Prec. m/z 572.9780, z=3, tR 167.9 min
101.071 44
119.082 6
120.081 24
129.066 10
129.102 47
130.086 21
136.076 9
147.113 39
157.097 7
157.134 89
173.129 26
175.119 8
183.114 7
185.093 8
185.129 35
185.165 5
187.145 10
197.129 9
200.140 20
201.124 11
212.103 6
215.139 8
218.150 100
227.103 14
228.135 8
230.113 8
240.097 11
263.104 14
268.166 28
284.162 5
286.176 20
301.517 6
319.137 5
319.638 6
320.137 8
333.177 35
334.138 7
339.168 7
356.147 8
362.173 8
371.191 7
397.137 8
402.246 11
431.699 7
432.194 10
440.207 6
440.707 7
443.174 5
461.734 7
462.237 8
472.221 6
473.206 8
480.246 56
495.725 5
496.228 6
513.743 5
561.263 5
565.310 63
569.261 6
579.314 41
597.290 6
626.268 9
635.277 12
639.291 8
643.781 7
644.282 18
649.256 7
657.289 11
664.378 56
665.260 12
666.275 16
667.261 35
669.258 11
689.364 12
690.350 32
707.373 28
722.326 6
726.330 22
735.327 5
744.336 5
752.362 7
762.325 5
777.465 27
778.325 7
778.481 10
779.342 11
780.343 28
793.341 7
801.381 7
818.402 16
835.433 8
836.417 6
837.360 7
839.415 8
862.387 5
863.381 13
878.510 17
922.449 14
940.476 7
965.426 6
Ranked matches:
1. SPVSPEELTLVYNLR	firm
Modified residues: none | Precursor error: +1.6 ppm | Share of listed intensity explained: 18% | Bond coverage: 11 of 14 | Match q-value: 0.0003 | Protein: Small ribosomal subunit protein mS29 (DAP3, A0A8V1ADP8) | Precursor neutral mass: 1715.912 Da
Identified fragments:
| m/z | ion |
|---|---|
| 565.310 | y4 |
| 664.378 | y5 |
| 777.465 | y6 |
| 726.330 | b7 |
| 878.510 | y7 |
| 922.449 | b9-H2O |
| 402.246 | y3 |
| 136.076 | imm. Y |
| 175.119 | y1 |
| 839.415 | b8 |
| 185.093 | b2 |
| 157.097 | a2 |
| 371.191 | b4 |
| 940.476 | b9 |
| 597.290 | b6 |
| 284.162 | b3 |

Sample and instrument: Sample conditions: organism: Gallus gallus; fraction: high-pH fraction 7. Proteins were digested with trypsin. Acquired on Q Exactive with HCD.